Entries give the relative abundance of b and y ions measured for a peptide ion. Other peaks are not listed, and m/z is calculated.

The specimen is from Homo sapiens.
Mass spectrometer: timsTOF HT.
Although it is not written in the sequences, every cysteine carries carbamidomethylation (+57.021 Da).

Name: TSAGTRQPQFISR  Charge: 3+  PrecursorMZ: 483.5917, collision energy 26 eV
374.211	73	y6²⁺
516.291	40	y8²⁺
522.303	29	y4
595.325	48	y10²⁺
630.844	100	y11²⁺
674.360	96	y12²⁺
702.353	73	b7
875.473	31	y7

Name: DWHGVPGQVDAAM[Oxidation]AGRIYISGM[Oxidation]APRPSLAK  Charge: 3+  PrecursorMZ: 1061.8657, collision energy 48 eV
439.172	100	b3
496.194	70	b4
595.262	47	b5
692.315	31	b6
970.957	33	b18²⁺
1295.167	59	y25²⁺

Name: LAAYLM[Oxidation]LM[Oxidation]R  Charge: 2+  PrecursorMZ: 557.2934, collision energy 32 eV
256.166	34	b3
322.154	24	y2
419.229	31	b4
435.238	25	y3
532.313	30	b5
582.274	70	y4
695.358	90	y5
858.421	100	y6
929.458	94	y7
1000.495	31	y8

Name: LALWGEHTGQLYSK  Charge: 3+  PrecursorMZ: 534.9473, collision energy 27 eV
234.145	7	y2
298.213	10	b3
397.208	21	y3
467.243	8	y8²⁺
484.292	3	b4
510.292	12	y4
531.764	11	y9²⁺
541.313	6	b5
560.275	40	y10²⁺
603.817	5	b11²⁺
638.351	7	y5
653.315	99	y11²⁺
670.356	5	b6
695.372	27	y6
709.857	100	y12²⁺
745.375	81	y13²⁺
796.420	10	y7
933.479	11	y8
1062.521	6	y9
1093.542	5	b10
1119.543	21	y10
1305.622	7	y11

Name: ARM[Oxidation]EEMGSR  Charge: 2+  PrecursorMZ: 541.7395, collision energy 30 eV
319.172	100	y3
375.181	54	b3
450.213	76	y4
579.255	22	y5
708.298	50	y6
764.307	32	b6
821.328	22	b7
855.333	33	y7
908.360	59	b8

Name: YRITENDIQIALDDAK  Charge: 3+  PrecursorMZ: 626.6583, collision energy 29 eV
218.150	67	y2
320.172	61	b2
333.177	56	y3
389.198	94	b6²⁺
446.712	56	b7²⁺
448.204	36	y4
534.303	74	b4
561.288	36	y5
632.325	100	y6
663.346	44	b5
745.409	85	y7
777.389	72	b6
873.468	61	y8
892.416	96	b7
986.552	32	y9
1005.500	70	b8
1133.559	87	b9

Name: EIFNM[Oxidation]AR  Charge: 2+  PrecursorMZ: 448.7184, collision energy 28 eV
243.134	41	b2
393.191	34	y3
507.234	53	y4
654.303	100	y5
767.387	25	y6

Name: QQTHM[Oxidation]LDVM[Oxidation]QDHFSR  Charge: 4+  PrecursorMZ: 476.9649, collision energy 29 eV
262.151	64	y2
468.703	92	y7²⁺
546.278	100	y4
575.751	48	y9²⁺
661.305	49	y5
789.364	32	y6
936.399	36	y7